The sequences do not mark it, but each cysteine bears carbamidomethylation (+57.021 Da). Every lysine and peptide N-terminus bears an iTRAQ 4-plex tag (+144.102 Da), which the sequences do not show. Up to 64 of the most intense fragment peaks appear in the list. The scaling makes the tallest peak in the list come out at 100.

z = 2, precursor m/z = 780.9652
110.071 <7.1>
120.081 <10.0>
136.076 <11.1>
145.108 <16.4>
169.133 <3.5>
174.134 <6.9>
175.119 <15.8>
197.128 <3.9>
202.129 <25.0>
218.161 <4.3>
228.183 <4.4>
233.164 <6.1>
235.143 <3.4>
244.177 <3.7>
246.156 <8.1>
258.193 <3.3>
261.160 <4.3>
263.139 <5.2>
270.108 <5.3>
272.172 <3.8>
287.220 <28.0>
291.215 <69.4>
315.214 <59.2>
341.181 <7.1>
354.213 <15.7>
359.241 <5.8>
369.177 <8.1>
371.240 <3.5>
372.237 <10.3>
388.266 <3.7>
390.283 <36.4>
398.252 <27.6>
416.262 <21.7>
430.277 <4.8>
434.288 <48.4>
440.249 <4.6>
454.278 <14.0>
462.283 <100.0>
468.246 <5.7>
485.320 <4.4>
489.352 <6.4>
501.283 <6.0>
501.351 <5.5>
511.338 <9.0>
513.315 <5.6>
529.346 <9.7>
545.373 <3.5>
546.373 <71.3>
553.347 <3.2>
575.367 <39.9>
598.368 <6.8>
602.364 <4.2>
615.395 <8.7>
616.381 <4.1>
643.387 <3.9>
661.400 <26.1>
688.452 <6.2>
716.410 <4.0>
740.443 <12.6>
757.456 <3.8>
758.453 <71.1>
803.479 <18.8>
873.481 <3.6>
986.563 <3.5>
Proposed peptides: {"GLFIIDPN(deam)GVVK": "very high"}
Molecular formula: C68[13C]6H121N15[15N]2O19; Mass error: -0.5 ppm; Precursor neutral mass: 1559.916 Da; Order not fixed by the main ion series: none
Ions assigned:
- immonium F, 120.081
- tag ion, 145.108
- a1, 174.134
- b1, 202.129
- int LF-CO, 233.164
- int LF, 261.160
- int PN(deam)G, 270.108
- a2, 287.220
- y1, 291.215
- b2, 315.214
- int PN(deam)GV, 369.177
- y2, 390.283
- a3, 434.288
- b3, 462.283
- int PN(deam)GVV, 468.246
- y3, 489.352
- y4-NH3, 529.346
- y4, 546.373
- b4, 575.367
- y5, 661.400
- b5, 688.452
- y6, 758.453
- b6, 803.479
- y7, 873.481
- y8, 986.563

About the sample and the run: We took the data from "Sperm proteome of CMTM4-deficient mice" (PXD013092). Sample from Mus musculus. Experimental condition: material: sperm; itraq mix: Cmtm4 knockout and wild type. Enzyme: trypsin. MS/MS acquired on Q Exactive.